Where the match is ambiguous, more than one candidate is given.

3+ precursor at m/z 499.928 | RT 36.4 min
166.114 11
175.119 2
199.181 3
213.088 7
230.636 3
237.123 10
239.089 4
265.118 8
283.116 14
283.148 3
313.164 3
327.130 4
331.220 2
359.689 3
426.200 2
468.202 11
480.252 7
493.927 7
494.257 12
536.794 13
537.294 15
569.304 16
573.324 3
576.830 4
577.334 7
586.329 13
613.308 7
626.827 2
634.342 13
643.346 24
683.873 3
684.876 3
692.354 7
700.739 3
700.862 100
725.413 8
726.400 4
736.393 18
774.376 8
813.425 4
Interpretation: PN[+0.9840]NVIIEQEERR (0.99)
Mods: deamidation on N2
Elemental formula: C62H104N20O23
Calculated mass: 1496.7583 Da
Share of listed intensity explained: 62%
Measured neutral mass: 1496.762 Da
Stretches of unproven order: I6-E9
Peaks accounted for:
| m/z | ion |
|---|---|
| 175.119 | y1 |
| 331.220 | y2 |
| 166.114 | y2^2+ |
| 230.636 | y3^2+ |
| 480.252 | y7^2+ |
| 536.794 | y8^2+ |
| 586.329 | y9^2+ |
| 643.346 | y10^2+ |
| 700.862 | y11^2+ |
| 213.088 | b2 |
| 327.130 | b3 |
| 426.200 | b4 |
| 634.342 | y10-H2O^2+ |
| 692.354 | y11-NH3^2+ |
| 493.927 | p-H2O^3+ |
| 494.257 | p-NH3^3+ |
| 537.294 | y8^2+ isotope |

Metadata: The sample was taken from Homo sapiens. Fragmentation technique: HCD.